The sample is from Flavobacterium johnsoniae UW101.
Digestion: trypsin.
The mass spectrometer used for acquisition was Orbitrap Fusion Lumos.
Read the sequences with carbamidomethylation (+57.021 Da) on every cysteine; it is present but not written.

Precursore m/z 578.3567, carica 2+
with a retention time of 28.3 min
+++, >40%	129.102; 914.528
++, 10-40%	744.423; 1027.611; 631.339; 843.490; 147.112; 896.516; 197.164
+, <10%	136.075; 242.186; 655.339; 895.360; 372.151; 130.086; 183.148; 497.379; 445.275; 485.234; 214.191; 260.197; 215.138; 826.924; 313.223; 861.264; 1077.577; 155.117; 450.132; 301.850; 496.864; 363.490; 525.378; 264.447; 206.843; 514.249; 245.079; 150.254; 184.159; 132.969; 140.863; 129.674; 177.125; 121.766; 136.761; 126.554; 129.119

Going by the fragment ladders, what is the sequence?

Taking the precursor at m/z 578.3567 with its charge of 2+, we get a neutral mass of 1154.699 Da.

y series | from C-terminus | start H2O + H+ (19.018):
y1 147.112: +128.094 = K
y2 260.197: +113.085 = L/I
y4 445.275: +185.078 = a gap that may be A + N, or G + Q (this step gives no order)
y 631.339: +186.064 = a gap that may be W, or A + D, or E + G (this step gives no order)
y 744.423: +113.084 = L/I
y 843.490: +99.067 = V
y 914.528: +71.038 = A
y 1027.611: +113.083 = L/I
From the final y ion to the full peptide (MH+): 128.10 = K

With a proton (1.007) as the starting point, the b ladder from the N-terminus reads:
b2 242.186: +241.179 = a gap that may be K + L/I (this step gives no order)
b3 313.223: +71.037 = A
b5 525.378: +212.155 = a gap that may be L/I + V (this step gives no order)
b 896.516: +371.138 = unidentified residues
From the final b ion to the full peptide (MH+, water subtracted): 241.18 = a gap that may be K + L/I (this step gives no order)

Partial sequence: KLAVL<186.064><185.078>LK. L = Leu or Ile.

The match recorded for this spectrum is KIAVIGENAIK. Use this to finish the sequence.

186.064 Da is GE, whose residues add up to 186.064.
185.078 Da is NA, whose residues add up to 185.080.
Total: 1154.702 Da calculated, 1154.699 Da from the precursor.

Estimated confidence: very high
Fragment matches: 129.102 -> y1-H2O; 130.086 -> y1-NH3; 147.112 -> y1; 214.191 -> a2; 242.186 -> b2; 260.197 -> y2; 313.223 -> b3; 372.151 -> GENA internal; 445.275 -> y4; 497.379 -> a5; 525.378 -> b5; 631.339 -> y6; 744.423 -> y7; 843.490 -> y8; 896.516 -> b9; 914.528 -> y9; 1027.611 -> y10